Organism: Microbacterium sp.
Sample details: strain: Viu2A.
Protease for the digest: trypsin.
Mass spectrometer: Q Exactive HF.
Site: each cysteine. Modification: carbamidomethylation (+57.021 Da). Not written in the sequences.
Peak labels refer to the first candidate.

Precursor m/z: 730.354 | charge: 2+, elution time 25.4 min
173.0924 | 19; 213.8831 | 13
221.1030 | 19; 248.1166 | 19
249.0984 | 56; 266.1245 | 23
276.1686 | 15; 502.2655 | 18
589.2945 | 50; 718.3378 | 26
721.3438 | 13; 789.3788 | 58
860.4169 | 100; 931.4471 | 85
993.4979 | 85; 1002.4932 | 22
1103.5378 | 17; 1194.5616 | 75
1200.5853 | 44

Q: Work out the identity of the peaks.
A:
  860.4169 y8+
  931.4471 y9+
  789.3788 y7+
  589.2945 y5+
  1200.5853 y12+
  718.3378 y6+
  1002.4932 y10+
  173.0924 b2+
  502.2655 y4+
  1103.5378 y11+
  276.1686 y2+
  721.3438 precursor-H2O++

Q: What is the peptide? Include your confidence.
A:
  TASPTAAAAESPETR, probability 0.99

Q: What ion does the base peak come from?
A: Identity of m/z 860.4169: y8+ - the last 8 residues (AAESPETR), charge 1+.

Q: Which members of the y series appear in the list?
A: y2, y4, y5, y6, y7, y8, y9, y10, y11 and y12.

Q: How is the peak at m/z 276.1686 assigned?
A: The peak at m/z 276.1686 belongs to y2+, i.e. the last 2 residues (TR), charge 1+.